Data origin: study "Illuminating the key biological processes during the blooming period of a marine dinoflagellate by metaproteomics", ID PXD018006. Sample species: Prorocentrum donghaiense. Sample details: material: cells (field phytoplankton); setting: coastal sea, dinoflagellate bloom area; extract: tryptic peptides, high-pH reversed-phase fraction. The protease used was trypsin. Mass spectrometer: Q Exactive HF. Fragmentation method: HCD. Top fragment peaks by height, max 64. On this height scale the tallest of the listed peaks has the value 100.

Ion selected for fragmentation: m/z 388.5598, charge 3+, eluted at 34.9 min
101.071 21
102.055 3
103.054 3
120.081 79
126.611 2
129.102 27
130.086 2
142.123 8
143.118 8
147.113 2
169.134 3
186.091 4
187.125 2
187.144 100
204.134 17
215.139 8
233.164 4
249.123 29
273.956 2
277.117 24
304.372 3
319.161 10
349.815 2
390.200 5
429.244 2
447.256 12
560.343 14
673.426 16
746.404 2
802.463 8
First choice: TIFEIIKDGK
Assignment confidence: 99%
Modifications: none; Precursor mass error: -1.9 ppm; Matched intensity: 85%; Backbone bonds with an ion: 8 of 9; From protein: 60S acidic ribosomal protein P2 (PCOR1329_LOCUS30577, A0ABN9SLB0)
Ions assigned: 102.055 is Imm-E | 120.081 is Imm-F | 129.102 is y1-18 | 130.086 is y1-17 | 147.113 is y1 | 187.144 is a2 | 204.134 is y2 | 215.139 is b2 | 249.123 is int(FE-28) | 277.117 is int(FE) | 319.161 is y3 | 390.200 is int(IFE) | 429.244 is y4-18 | 447.256 is y4 | 560.343 is y5 | 673.426 is y6 | 802.463 is y7